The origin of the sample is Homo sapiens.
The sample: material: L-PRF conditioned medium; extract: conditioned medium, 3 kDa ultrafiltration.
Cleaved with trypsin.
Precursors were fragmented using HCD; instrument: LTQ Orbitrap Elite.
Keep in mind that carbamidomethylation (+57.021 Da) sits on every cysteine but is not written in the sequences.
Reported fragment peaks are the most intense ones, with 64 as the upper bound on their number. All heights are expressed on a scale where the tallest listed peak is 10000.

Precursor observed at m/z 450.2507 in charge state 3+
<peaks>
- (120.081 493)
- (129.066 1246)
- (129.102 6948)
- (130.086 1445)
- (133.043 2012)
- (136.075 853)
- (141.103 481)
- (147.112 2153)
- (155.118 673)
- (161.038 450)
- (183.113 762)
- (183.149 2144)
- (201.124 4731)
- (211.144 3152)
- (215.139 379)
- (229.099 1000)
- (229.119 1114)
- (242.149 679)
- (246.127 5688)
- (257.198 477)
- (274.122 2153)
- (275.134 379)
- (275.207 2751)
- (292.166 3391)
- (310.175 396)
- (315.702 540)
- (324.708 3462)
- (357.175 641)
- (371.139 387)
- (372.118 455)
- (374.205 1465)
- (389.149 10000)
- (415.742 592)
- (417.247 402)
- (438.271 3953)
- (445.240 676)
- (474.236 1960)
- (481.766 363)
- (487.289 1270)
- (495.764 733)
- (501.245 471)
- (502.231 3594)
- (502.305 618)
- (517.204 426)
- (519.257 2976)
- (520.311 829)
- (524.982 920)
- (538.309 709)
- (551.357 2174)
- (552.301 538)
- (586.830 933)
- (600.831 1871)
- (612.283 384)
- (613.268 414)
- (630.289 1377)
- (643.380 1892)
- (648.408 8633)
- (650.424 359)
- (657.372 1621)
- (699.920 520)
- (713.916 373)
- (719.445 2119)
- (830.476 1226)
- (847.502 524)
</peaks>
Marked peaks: y1 147.112 | y2 275.207 | y3 438.271 | y4 551.357 | y5 648.408 | y5^2 324.708 | y6 719.445 | y7 847.502 | y9^2 538.309 | b2 274.122 | b3 389.149 | b4 502.231 | b5 630.289 | y1-18 129.102 | y1-17 130.086 | y2-18 257.198 | y7-17 830.476 | y7-17^2 415.742 | b3-18 371.139 | b5-18 612.283 | b5-17 613.268 | a1 133.043 | a2 246.127 | a4 474.236 | internal PL-28 183.149 | internal LD-28 201.124 | internal PL 211.144 | internal LD 229.119 | internal LQ 242.149 | internal YK 292.166 | internal DLQ 357.175 | internal PLY 374.205 | internal PLYK 502.305 | immonium Y 136.075
Peptide: CLDLQAPLYKK (prob. 0.99)
Elemental formula: C61H101N15O17S; Calculated monoisotopic mass: 1347.7221 Da; Precursor error: +6.1 ppm; Matched intensity: 77%; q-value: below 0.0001; Protein: Platelet factor 4 (PF4, P02776); Precursor neutral mass: 1347.730 Da